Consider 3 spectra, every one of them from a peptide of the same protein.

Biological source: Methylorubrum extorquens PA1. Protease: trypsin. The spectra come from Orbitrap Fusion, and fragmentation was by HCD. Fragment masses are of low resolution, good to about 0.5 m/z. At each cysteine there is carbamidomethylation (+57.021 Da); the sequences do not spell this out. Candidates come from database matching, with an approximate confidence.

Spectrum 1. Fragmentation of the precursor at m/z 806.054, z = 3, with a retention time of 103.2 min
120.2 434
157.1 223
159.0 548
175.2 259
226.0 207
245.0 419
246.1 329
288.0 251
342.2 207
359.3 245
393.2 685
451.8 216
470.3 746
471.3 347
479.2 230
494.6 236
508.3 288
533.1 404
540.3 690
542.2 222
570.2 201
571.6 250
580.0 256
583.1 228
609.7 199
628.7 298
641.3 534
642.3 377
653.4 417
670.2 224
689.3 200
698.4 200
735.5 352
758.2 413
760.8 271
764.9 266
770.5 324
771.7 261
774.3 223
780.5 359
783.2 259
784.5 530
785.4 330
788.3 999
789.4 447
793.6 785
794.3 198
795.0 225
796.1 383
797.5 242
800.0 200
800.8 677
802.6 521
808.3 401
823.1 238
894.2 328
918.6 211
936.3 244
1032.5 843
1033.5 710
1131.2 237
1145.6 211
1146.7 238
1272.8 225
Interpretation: ITWSGGSLPDEQIDEFTFFAR, 0.99
Peak labels: immonium F = 120.2; y1-H2O = 157.1; immonium W = 159.0; y1 = 175.2; y3 = 393.2; b4-H2O = 470.3; y4 = 540.3; y5 = 641.3; b7 = 689.3; y6 = 788.3; y6+i = 789.4; y13^2 = 808.3; y16^2 = 936.3; y8 = 1032.5; y9 = 1145.6

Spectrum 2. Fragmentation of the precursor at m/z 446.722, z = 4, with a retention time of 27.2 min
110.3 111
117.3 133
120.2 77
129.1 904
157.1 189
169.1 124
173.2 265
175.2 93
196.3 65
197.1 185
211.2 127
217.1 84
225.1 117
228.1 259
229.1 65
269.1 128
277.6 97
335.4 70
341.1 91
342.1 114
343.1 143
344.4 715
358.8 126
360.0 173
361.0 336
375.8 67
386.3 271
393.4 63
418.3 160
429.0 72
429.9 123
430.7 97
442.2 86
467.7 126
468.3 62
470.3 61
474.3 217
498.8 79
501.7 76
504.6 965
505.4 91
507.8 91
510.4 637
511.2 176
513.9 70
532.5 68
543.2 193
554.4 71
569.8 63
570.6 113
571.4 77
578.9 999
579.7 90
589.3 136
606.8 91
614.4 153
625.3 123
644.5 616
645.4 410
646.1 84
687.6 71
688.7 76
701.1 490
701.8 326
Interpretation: GVVQIMHGCDGRPTTR, 0.99
Peak labels: a2 = 129.1; b2 = 157.1; y1 = 175.2; a3 = 228.1; y6^2 = 344.4; y4 = 474.3; y9^2 = 510.4; y10^2 = 578.9; y11^2 = 644.5; y6 = 687.6; y12^2 = 701.1

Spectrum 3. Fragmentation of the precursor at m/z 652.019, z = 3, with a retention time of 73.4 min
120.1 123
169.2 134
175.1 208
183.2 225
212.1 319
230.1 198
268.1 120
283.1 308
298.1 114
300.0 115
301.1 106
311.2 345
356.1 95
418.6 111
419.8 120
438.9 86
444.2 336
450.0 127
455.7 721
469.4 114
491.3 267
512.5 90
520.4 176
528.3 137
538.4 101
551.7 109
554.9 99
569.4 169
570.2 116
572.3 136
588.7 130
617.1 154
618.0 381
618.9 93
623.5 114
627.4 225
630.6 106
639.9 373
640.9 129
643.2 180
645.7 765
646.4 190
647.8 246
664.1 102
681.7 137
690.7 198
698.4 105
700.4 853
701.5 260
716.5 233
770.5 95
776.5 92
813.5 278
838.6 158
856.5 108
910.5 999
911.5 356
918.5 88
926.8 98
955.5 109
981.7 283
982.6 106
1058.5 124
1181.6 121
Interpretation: AGTVPVTFTVAPIGAQGPDR, 0.99
Peak labels: immonium F = 120.1; y1 = 175.1; b3-H2O = 212.1; b3 = 230.1; b4-H2O = 311.2; y4 = 444.2; y9^2 = 455.7; y10^2 = 491.3; y5 = 572.3; y6 = 643.2; y7 = 700.4; y7+i = 701.5; y8 or y16^2 = 813.5; b9-H2O = 856.5; y9 = 910.5; y9+i = 911.5; b10-H2O = 955.5; y10 = 981.7; y10+i = 982.6; y12 = 1181.6

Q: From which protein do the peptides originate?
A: DUF1775 domain-containing protein (KEC54_08050, A0AAX3WMQ2).

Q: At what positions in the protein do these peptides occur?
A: GVVQIMHGCDGRPTTR (54-69), ITWSGGSLPDEQIDEFTFFAR (116-136), AGTVPVTFTVAPIGAQGPDR (321-340).

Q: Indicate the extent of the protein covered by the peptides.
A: Coverage by residue: 57 of 362 (16%).